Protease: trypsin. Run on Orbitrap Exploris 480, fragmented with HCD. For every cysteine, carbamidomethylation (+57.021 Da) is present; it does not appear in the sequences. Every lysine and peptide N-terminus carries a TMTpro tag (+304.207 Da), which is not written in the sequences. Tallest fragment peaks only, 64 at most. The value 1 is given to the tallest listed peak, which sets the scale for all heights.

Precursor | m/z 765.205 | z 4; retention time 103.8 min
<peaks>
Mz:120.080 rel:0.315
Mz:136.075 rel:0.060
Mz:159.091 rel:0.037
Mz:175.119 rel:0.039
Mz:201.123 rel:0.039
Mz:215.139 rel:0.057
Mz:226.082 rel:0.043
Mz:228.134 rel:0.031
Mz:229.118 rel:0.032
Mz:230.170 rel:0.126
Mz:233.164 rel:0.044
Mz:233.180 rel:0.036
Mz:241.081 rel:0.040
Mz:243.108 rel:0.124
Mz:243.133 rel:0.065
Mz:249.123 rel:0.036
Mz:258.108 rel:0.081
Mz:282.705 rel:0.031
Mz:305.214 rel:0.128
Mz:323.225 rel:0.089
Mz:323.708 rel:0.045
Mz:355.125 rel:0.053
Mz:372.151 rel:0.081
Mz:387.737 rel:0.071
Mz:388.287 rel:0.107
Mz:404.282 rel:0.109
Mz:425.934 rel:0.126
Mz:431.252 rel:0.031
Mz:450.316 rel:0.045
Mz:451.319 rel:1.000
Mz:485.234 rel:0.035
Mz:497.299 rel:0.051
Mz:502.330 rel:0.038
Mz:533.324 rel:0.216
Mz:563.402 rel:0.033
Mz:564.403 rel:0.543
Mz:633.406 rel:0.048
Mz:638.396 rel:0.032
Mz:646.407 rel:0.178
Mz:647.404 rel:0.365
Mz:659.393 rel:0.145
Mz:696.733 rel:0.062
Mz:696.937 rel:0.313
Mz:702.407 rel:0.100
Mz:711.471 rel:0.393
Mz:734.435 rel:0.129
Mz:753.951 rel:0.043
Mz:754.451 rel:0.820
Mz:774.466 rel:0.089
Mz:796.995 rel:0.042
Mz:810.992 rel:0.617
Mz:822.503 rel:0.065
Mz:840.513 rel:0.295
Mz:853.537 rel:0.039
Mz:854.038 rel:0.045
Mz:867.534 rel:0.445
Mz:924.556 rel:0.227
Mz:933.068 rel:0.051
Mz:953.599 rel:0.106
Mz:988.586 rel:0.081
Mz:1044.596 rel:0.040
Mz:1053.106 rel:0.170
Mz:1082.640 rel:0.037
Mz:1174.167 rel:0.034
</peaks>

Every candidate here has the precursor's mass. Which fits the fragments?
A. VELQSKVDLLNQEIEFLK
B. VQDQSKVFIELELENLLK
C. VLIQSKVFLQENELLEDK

A
Compare the matched b and y ions: 20 for A, 5 for B and 2 for C.

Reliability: 99%
Annotated peaks: 451.32 = y1, 754.45 = b8^2, 810.99 = b9^2, 564.40 = y2, 867.53 = b10^2, 711.47 = y3, 647.40 = b6^2, 120.08 = Imm-F, 696.94 = b7^2, 840.51 = y4, 924.56 = b11^2, 533.32 = b2, 646.41 = b3, 1053.11 = b13^2, 734.44 = internal SKVD, 305.21 = whole tag, 243.11 = internal NQ, 404.28 = b1, 953.60 = y5, 774.47 = b4, 988.59 = b12^2, 258.11 = internal QE, 372.15 = internal NQE, 243.13 = internal EL, 822.50 = y4-H2O, 215.14 = internal EL-CO, 1044.60 = b13-NH3^2, 201.12 = internal DL-CO, 1082.64 = y6, 485.23 = internal LNQE, 1174.17 = b15^2, 638.40 = b6-H2O^2, 229.12 = internal DL, 282.71 = y2^2, 228.13 = internal LN